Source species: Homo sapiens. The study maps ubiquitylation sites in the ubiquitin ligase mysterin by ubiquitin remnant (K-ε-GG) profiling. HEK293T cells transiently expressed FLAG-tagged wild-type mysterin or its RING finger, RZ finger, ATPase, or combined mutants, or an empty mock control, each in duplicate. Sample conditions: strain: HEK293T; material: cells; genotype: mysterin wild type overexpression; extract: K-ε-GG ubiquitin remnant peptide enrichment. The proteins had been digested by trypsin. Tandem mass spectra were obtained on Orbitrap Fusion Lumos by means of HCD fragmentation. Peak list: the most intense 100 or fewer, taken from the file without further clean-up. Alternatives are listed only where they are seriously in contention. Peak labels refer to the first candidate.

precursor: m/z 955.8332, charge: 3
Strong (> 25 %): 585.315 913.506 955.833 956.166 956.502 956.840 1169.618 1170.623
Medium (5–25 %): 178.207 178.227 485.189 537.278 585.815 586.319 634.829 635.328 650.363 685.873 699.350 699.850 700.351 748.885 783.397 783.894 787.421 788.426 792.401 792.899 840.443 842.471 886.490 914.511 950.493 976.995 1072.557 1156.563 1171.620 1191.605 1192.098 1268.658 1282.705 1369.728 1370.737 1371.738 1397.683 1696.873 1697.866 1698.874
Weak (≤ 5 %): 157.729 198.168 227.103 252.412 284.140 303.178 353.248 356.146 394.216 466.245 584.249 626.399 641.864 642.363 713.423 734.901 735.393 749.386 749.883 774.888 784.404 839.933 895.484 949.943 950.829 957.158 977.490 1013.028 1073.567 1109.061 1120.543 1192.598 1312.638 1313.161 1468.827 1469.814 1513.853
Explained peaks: 227.10 -> int(PE), 284.14 -> int(PW), 303.18 -> y2, 356.15 -> int(PEE), 394.22 -> y6(2+), 466.25 -> y3, 485.19 -> int(PEEE), 537.28 -> y4, 585.32 -> y9(2+), 585.82 -> y9(2+) 13C, 586.32 -> y9(2+) 13C2, 626.40 -> b5, 634.83 -> b11(2+), 635.33 -> b11(2+) 13C, 641.86 -> y10(2+), 642.36 -> y10(2+) 13C, 650.36 -> y5, 699.35 -> b12(2+), 699.85 -> b12(2+) 13C, 700.35 -> b12(2+) 13C2, 713.42 -> b6, 734.90 -> y12(2+), 748.89 -> b13(2+), 749.39 -> b13(2+) 13C, 749.88 -> b13(2+) 13C2, 783.40 -> b14-H2O(2+), 783.89 -> b14-H2O(2+) 13C, 787.42 -> y6, 788.43 -> y6 13C, 792.40 -> b14(2+), 839.93 -> b15-H2O(2+), 840.44 -> b15-NH3(2+), 842.47 -> b7, 886.49 -> y7, 895.48 -> b8-H2O, 913.51 -> b8, 914.51 -> b8 13C, 955.83 -> parent(3+), 956.17 -> parent(3+) 13C, 956.50 -> parent(3+) 13C2, 956.84 -> parent(3+) 13C3, 977.00 -> y16(2+), 977.49 -> y16(2+) 13C, 1072.56 -> y8, 1073.57 -> y8 13C, 1120.54 -> y19(2+), 1169.62 -> y9, 1170.62 -> y9 13C, 1171.62 -> y9 13C2, 1191.61 -> y21(2+), 1192.10 -> y21(2+) 13C, 1192.60 -> y21(2+) 13C2, 1268.66 -> b11, 1282.71 -> y10, 1312.64 -> y22(2+), 1369.73 -> y11, 1370.74 -> y11 13C, 1371.74 -> y11 13C2, 1397.68 -> b12, 1468.83 -> y12, 1696.87 -> b15, 1697.87 -> b15 13C, 1698.87 -> b15 13C2
First choice: KLK[GG]AASEAPEEEVSLPWVHLAYQR
Confidence in the match: likely
Lower-ranked matches: K[GG]LKAASEAPEEEVSLPWVHLAYQR [unlikely]
Too few site-determining ions to place the modification firmly.
From protein: E3 ubiquitin-protein ligase RNF213 (RNF213, Q63HN8)
Position in protein: 3797-3820
Taxon: Homo sapiens